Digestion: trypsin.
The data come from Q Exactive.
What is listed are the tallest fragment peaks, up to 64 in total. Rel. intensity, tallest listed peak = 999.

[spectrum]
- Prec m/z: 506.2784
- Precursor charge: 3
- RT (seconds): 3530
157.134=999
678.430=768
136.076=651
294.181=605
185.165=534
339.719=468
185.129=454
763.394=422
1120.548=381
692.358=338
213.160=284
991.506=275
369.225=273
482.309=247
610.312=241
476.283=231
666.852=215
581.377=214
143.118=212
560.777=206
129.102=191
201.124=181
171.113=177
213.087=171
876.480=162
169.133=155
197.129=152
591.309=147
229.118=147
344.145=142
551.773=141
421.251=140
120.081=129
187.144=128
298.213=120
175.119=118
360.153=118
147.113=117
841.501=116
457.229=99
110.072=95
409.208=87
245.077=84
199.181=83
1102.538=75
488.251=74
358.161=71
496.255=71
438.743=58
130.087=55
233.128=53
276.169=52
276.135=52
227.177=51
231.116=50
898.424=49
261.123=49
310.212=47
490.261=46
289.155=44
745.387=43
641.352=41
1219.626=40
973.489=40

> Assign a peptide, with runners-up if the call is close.
#1 ALLVEDLATDGGSKK (high, 99%)

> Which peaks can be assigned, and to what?
m/z 147.113: y1
m/z 476.283: y5
m/z 591.309: y6
m/z 692.358: y7
m/z 763.394: y8
m/z 876.480: y9
m/z 438.743: y9++
m/z 991.506: y10
m/z 496.255: y10++
m/z 1120.548: y11
m/z 560.777: y11++
m/z 1219.626: y12
m/z 610.312: y12++
m/z 666.852: y13++
m/z 185.129: b2
m/z 298.213: b3
m/z 641.352: b6
m/z 129.102: y1-H2O
m/z 130.087: y1-NH3
m/z 745.387: y8-H2O
m/z 973.489: y10-H2O
m/z 1102.538: y11-H2O
m/z 551.773: y11-H2O++
m/z 157.134: a2
m/z 344.145: int. VED
m/z 358.161: int. EDL
m/z 457.229: int. LVED
Apparently also in the isolation window: AVYPVLPPR, 2+, precursor 506.30. Ions: b2 171.113, y1 175.119, y3 369.225, y4 482.309, y5 581.377, y6 678.430